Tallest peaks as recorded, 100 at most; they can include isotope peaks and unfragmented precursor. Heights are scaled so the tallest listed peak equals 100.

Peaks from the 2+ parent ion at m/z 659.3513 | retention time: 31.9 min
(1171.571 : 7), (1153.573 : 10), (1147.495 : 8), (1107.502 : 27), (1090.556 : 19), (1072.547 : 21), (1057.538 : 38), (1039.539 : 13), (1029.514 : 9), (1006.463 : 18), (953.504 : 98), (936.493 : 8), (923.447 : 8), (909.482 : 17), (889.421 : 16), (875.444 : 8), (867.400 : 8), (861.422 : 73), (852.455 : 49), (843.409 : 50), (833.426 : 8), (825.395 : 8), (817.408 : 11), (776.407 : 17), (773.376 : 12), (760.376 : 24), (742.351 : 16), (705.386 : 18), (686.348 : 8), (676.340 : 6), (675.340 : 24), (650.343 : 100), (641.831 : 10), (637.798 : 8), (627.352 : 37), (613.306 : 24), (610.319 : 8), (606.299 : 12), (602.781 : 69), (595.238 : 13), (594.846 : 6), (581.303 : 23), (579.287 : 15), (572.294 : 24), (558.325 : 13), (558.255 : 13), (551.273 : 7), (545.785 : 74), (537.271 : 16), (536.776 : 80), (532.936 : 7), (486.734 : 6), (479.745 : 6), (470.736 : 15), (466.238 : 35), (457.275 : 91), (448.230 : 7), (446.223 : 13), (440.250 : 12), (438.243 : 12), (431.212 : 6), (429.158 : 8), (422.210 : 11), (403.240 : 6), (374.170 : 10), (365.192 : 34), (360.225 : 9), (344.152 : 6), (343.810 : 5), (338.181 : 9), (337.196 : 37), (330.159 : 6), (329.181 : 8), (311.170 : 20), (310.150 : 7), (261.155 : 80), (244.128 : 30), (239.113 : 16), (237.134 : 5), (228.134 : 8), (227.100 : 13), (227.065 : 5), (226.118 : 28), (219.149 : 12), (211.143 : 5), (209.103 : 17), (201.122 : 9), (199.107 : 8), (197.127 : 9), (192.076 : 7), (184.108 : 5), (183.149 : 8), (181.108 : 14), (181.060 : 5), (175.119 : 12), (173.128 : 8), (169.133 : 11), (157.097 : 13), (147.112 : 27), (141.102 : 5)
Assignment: GVAHTFFTPVNK
ID confidence: 0.99
Molecular formula: C62H92N16O16
Calculated monoisotopic mass: 1316.6877 Da
Matched intensity: 67%
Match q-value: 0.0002
From protein: RNA helicase (AN1_LOCUS3243, A0A654EGA1)
Fragment matches: y1+ (147.11), y2+ (261.16), y3+ (360.23), y4+ (457.28), y5+ (558.33), y6+ (705.39), y7+ (852.46), y8+ (953.50), y9+ (1090.56), y9++ (545.79), y10++ (581.30), b2+ (157.10), b3+ (228.13), b4+ (365.19), b5+ (466.24), b6+ (613.31), b7+ (760.38), b8+ (861.42), b8++ (431.21), b9++ (479.75), b10+ (1057.54), b11+ (1171.57), y2-NH3+ (244.13), y4-NH3+ (440.25), y9-H2O+ (1072.55), y9-H2O++ (536.78), y9-NH3++ (537.27), y10-H2O++ (572.29), b5-H2O+ (448.23), b8-H2O+ (843.41), b8-H2O++ (422.21), b9-H2O++ (470.74), b10-H2O+ (1039.54), b11-H2O+ (1153.57), a4+ (337.20), a5+ (438.24), a8+ (833.43), precursor-H2O++ (650.34), int(PV-CO) (169.13), int(AH-CO) (181.11), int(PV) (197.13), int(TP) (199.11), int(AH) (209.10), int(HT) (239.11), int(AHT) (310.15), int(PVN) (311.17)
Further peaks fit a co-eluting peptide: LPTDDGLTAQMR [z=2] - y1+ (175.12), b2+ (211.14), y5+ (606.30), y7+ (776.41), y9+ (1006.46), y10+ (1107.50)

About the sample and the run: This sample is of Arabidopsis thaliana origin. Recorded for this sample: material: cell suspension culture; extract: GSrhino affinity purification, on-bead digest. enzyme=trypsin. Instrument = Q Exactive.